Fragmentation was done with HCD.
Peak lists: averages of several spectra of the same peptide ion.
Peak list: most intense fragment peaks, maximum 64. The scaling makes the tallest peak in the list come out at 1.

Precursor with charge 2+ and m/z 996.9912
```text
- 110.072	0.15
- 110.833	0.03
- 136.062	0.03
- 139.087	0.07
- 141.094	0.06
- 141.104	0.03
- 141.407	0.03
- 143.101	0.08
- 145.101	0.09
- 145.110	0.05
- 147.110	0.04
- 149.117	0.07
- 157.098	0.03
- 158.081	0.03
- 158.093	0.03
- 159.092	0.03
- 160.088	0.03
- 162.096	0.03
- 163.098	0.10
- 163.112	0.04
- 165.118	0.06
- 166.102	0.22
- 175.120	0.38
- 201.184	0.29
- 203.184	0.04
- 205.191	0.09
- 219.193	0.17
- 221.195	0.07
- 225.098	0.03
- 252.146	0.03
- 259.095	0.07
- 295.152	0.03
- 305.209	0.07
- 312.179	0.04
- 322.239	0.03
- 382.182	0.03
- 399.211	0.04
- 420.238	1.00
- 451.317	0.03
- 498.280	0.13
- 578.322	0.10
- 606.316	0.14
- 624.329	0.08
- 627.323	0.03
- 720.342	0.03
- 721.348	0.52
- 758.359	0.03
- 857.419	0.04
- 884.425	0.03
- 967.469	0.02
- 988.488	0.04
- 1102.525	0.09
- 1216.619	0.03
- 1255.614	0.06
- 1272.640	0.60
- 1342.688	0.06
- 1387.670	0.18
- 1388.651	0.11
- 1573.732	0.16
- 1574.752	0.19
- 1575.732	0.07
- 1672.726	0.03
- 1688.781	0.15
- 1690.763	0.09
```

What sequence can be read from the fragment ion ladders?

The precursor ion at m/z 996.9912 carries charge 2+, so its neutral mass is 1991.968 Da.

y series read C-terminus first; origin at water plus a proton (19.018):
y1 175.120: +156.102 = R
y2 312.179: +137.059 = H
y3 399.211: +87.032 = S
y4 498.280: +99.069 = V
y5 627.323: +129.043 = E
y6 758.359: +131.036 = M
y7 857.419: +99.060 = V
y? 1102.525: +245.106 = a gap (residues unknown)
y? 1272.640: +170.115 = maybe A + V, or G + L/I; order not shown
y? 1387.670: +115.030 = a gap consistent with D
y? 1573.732: +186.062 = W
Subtract the last y ion from the whole peptide (MH+): 419.24 = D with the terminal +304.21

For the b series, read from the N-terminus and start from a proton (1.007):
b1 420.238: +419.231 = D with the terminal +304.21
b2 606.316: +186.078 = W
b3 721.348: +115.032 = a gap consistent with D

Together the steps give (+304.21)-DW[115.032 Da][170.115 Da][245.106 Da]VMEVSHR, with each open stretch written as its mass.

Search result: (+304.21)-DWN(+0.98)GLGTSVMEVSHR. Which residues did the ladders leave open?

- N(+0.98): calculated 115.027, observed 115.032
- GL: calculated 170.106, observed 170.115
- GTS: calculated 245.101, observed 245.106
Whole peptide: calculated 1991.968 Da, measured 1991.968.

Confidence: very high
Peak assignments: {"420.238": "b1", "1272.640": "y12", "721.348": "b3", "175.120": "y1", "1574.752": "y14 iso1", "1387.670": "y13", "1573.732": "y14", "110.072": "imm(H)", "606.316": "b2", "498.280": "y4", "578.322": "a2", "1102.525": "y10", "1575.732": "y14 iso2", "305.209": "whole tag", "1255.614": "y12-NH3", "399.211": "y3", "312.179": "y2", "857.419": "y7", "988.488": "parent-NH3++", "758.359": "y6", "225.098": "int. SH", "295.152": "y2-NH3", "382.182": "y3-NH3", "627.323": "y5", "158.093": "y1-NH3", "159.092": "imm(W)"}